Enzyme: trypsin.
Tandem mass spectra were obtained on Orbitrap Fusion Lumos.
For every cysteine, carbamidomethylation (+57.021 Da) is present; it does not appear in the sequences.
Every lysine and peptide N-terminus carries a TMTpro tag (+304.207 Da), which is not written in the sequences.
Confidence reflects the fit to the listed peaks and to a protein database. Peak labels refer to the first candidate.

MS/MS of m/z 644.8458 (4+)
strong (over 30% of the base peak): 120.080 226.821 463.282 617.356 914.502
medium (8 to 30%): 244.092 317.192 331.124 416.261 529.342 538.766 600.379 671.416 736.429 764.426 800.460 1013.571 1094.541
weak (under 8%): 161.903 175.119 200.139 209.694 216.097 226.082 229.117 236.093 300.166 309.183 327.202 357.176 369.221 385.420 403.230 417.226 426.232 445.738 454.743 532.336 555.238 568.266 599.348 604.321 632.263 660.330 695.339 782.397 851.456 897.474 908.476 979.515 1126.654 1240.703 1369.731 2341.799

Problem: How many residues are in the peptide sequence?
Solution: 23 residues long.

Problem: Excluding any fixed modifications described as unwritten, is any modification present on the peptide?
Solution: No reportable modification.

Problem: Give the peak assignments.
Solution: 175.119 [y1 +R], 317.192 [y3 +AA], 416.261 [y4 +V], 529.342 [y5 +L], 600.379 [y6 +A], 671.416 [y7 +A], 800.460 [y8 +E], 914.502 [y9 +N], 1013.571 [y10 +V], 1126.654 [y11 +L], 1240.703 [y12 +N], 1369.731 [y13 +E], 463.282 [b2 +GT], 617.356 [b4 +PG], 764.426 [b5 +F], 851.456 [b6 +S], 908.476 [b7 +G], 979.515 [b8 +A], 1094.541 [b9 +D], 300.166 [y3-NH3], 897.474 [y9-NH3], 599.348 [b4-H2O], 532.336 [a3], 736.429 [a5], 216.097 [internal-SGA], 226.082 [internal-EN-H2O], 229.117 [internal-DL], 244.092 [internal-EN], 327.202 [internal-NLV], 331.124 [internal-SGAD], 357.176 [internal-LEN], 120.080 [immonium F]

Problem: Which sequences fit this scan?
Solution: GTPGFSGADLENLVNEAALVAAR, 0.99

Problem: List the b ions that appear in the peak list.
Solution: b2, b4, b5, b6, b7, b8 and b9.

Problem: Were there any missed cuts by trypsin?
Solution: No.